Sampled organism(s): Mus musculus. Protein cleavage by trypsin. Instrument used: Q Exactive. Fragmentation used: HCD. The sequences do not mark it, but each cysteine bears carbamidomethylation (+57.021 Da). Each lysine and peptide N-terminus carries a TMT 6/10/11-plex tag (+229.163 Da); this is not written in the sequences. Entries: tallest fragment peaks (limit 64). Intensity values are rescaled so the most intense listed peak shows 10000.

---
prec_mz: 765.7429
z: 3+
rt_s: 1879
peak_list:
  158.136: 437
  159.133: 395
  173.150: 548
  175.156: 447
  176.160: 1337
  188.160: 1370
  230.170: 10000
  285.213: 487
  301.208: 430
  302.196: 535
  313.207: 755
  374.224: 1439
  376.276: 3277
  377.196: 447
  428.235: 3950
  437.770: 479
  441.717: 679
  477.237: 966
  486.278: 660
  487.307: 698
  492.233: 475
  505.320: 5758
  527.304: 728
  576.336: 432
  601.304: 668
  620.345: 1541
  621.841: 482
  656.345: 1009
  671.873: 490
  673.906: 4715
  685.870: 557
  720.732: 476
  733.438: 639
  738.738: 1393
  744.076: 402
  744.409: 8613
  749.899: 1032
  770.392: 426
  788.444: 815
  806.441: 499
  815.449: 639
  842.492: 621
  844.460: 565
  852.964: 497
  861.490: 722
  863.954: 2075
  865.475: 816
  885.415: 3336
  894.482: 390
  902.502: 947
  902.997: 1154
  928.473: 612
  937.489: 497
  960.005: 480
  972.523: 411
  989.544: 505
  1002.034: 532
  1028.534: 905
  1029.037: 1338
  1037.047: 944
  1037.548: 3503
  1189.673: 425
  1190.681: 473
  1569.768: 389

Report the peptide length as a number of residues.
Number of residues: 13.

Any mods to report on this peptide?
Yes, the peptide is modified: oxidation on M1.

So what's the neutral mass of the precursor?
In daltons, 2294.207, from (m/z − 1.00728) × 3.

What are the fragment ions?
376.28 y1, 505.32 y2, 620.35 y3, 733.44 y4, 861.49 y5, 989.54 y6, 673.91 y7++, 788.44 y9++, 852.96 y10++, 902.50 y11++, 960.01 y12++, 492.23 b2, 487.31 y2-H2O, 844.46 y5-NH3, 972.52 y6-NH3, 486.28 y6-H2O++, 428.24 b2-CH4SO, 527.30 b3-CH4SO, 656.35 b4-CH4SO, 770.39 b5-CH4SO, 885.42 b6-CH4SO, 744.41 parent-CH4SO+++, 230.17 whole tag, 903.00 y11++ M+1

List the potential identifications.
M[+15.9949]DVENDKQQLDEK, very strong

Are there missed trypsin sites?
1 missed: after K7.

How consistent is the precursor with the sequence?
Calc. m/z 765.7417, error +1.6 ppm.